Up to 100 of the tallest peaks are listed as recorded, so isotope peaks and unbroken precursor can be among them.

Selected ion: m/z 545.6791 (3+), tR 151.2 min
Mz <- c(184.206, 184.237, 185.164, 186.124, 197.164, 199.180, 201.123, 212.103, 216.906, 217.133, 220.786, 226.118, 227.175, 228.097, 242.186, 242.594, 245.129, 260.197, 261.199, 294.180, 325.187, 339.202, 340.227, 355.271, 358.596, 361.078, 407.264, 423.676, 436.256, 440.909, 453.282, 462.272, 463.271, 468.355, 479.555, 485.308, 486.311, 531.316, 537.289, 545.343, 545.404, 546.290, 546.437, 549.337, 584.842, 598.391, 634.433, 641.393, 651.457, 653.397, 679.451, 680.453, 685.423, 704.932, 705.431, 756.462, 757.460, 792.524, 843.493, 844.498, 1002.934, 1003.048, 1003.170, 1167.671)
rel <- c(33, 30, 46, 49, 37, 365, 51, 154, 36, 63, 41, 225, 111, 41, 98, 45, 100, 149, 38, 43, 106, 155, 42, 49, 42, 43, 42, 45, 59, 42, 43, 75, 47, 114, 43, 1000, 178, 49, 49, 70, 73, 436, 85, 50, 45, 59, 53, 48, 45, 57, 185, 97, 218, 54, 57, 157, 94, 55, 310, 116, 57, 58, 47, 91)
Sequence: IIKLPNISASIPQLK
Confidence: 99%
Modified residues: none | Molecular formula: C76H135N19O20 | Monoisotopic mass: 1634.0131 Da | Precursor mass error: +1.5 ppm | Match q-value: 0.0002 | Observed mass: 1634.015 Da | Residues the ladder does not order: P5-N6, P12-Q13, L14-K15
Peak identities:
* 260.197 = y2
* 485.308 = y4
* 598.391 = y5
* 685.423 = y6
* 756.462 = y7
* 843.493 = y8
* 1167.671 = y11
* 704.932 = y13²⁺
* 227.175 = b2
* 355.271 = b3
* 468.355 = b4
* 679.451 = b6
* 340.227 = b6²⁺
* 242.186 = y2-H2O
* 199.180 = a2
* 651.457 = a6
* 201.123 = internal-IS
* 212.103 = internal-PN
* 226.118 = internal-PQ
* 325.187 = internal-LPN
* 339.202 = internal-IPQ
* 453.282 = internal-KLPN
* 261.199 = y2+i
* 486.311 = y4+i
* 680.453 = b6+i
* 705.431 = y13²⁺+i
* 757.460 = y7+i
* 844.498 = y8+i

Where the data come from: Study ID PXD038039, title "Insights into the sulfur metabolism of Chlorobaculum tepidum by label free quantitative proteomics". The sample comes from Chlorobaculum tepidum TLS. The sample: material: whole cell lysate; time: 40 hours post incubation. Proteins were digested with trypsin. Fragmented using HCD.